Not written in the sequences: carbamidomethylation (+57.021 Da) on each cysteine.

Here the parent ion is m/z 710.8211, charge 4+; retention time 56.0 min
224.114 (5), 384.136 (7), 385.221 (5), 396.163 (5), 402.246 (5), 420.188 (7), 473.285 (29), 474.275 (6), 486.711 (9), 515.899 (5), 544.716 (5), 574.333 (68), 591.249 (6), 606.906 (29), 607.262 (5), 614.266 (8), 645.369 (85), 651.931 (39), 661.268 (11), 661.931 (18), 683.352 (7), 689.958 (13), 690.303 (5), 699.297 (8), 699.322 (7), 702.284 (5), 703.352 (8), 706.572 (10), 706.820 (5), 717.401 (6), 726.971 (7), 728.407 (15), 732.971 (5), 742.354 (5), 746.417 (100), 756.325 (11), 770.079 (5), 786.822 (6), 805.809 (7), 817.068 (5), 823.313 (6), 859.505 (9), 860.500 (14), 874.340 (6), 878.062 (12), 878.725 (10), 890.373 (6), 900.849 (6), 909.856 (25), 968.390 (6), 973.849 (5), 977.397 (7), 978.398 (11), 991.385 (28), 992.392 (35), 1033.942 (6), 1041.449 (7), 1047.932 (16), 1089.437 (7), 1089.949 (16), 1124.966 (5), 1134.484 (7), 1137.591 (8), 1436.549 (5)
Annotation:
| m/z | ion |
|---|---|
| 402.246 | y3 |
| 473.285 | y4 |
| 574.333 | y5 |
| 645.369 | y6 |
| 746.417 | y7 |
| 859.505 | y8 |
| 1137.591 | y10 |
| 703.352 | y12^2 |
| 878.062 | y22^3 |
| 614.266 | b5 |
| 742.354 | b6 |
| 486.711 | b8^2 |
| 786.822 | b13^2 |
| 909.856 | b15^2 |
| 606.906 | b15^3 |
| 991.385 | b16^2 |
| 661.268 | b16^3 |
| 1047.932 | b17^2 |
| 756.325 | b19^3 |
| 385.221 | y3-NH3 |
| 728.407 | y7-H2O |
| 1041.449 | y18-NH3^2 |
| 420.188 | b7-H2O^2 |
| 900.849 | b15-H2O^2 |
| 1089.437 | b18-H2O^2 |
| 1089.949 | b18-NH3^2 |
| 1124.966 | b19-H2O^2 |
| 706.572 | parent-NH3^4 |
| 384.136 | int HMD |
| 706.820 | parent-NH3^4 M+1 |
Candidate: AHEFEKDDDSNFHMDYITATANLR, probability 99%
Calculated monoisotopic mass: 2839.2508 Da | Precursor error: +1.6 ppm | Measured neutral mass: 2839.255 Da

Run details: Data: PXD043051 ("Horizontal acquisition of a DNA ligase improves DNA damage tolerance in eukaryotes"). Organism of origin: Adineta vaga. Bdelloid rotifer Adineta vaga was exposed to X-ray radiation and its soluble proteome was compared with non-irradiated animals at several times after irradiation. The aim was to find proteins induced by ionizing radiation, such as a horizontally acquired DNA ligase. Sample conditions: material: whole animal soluble protein extract. The digest was prepared with trypsin. Recorded on timsTOF Pro.